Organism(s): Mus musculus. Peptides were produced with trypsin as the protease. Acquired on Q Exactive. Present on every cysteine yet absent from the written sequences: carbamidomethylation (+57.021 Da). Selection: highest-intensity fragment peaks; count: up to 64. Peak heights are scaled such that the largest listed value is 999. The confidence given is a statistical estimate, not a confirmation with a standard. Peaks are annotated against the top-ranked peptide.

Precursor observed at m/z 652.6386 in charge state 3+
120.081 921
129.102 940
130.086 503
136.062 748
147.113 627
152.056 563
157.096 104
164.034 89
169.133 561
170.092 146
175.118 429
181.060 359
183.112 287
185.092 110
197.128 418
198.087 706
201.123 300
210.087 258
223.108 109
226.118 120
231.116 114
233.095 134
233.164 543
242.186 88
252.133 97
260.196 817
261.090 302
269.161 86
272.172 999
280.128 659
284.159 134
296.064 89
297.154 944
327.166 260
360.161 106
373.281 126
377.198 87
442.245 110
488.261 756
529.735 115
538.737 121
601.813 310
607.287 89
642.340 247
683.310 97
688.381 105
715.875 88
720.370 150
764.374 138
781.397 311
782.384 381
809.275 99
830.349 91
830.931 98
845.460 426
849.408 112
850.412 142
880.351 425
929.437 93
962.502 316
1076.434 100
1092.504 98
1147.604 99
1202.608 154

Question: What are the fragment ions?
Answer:
147.113 → y1 +K
260.196 → y2 +L
373.281 → y3 +I
845.460 → y7
1202.608 → y11
601.813 → y11++
715.875 → y13++ +EV
781.397 → y14++ +M
830.931 → y15++ +V
296.064 → b2 +S(+79.97)Q
129.102 → y1-H2O
130.086 → y1-NH3
242.186 → y2-H2O
642.340 → y12-H2O++
198.087 → b2-H3PO4
297.154 → b3-H3PO4
360.161 → int VME

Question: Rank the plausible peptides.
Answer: S(+79.97)QVMEVGGDKDDEIILK (prob. 0.99)